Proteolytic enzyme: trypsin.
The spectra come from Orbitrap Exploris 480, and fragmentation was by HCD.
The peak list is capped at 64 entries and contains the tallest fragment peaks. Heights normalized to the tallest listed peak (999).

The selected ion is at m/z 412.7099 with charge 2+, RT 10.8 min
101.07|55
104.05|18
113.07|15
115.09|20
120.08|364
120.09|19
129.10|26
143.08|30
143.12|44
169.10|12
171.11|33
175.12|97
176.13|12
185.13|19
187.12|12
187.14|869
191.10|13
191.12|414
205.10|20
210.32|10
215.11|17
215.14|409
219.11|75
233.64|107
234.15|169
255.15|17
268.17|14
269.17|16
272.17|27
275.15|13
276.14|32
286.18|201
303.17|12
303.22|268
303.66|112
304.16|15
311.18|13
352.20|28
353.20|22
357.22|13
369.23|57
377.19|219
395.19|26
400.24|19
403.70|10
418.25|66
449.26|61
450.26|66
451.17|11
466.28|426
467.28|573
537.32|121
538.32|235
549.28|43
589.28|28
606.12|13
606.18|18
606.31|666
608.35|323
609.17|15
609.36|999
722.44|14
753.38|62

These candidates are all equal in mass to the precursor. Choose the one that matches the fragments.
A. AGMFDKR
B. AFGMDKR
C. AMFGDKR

Option B: AFGMDKR. Tally of matched b and y ions: 5 for A, 11 for B and 5 for C.

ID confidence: almost certain
Identified fragments: 175.12 = y(1)+, 303.22 = y(2)+, 418.25 = y(3)+, 549.28 = y(4)+, 275.15 = y(4)++, 606.31 = y(5)+, 303.66 = y(5)++, 753.38 = y(6)+, 377.19 = y(6)++, 219.11 = b(2)+, 276.14 = b(3)+, 589.28 = y(5)-NH3+, 191.12 = a(2)+, 403.70 = parent-H2O++, 451.17 = int FGMD, 104.05 = M immonium, 120.08 = F immonium, 176.13 = y(1)+ isotope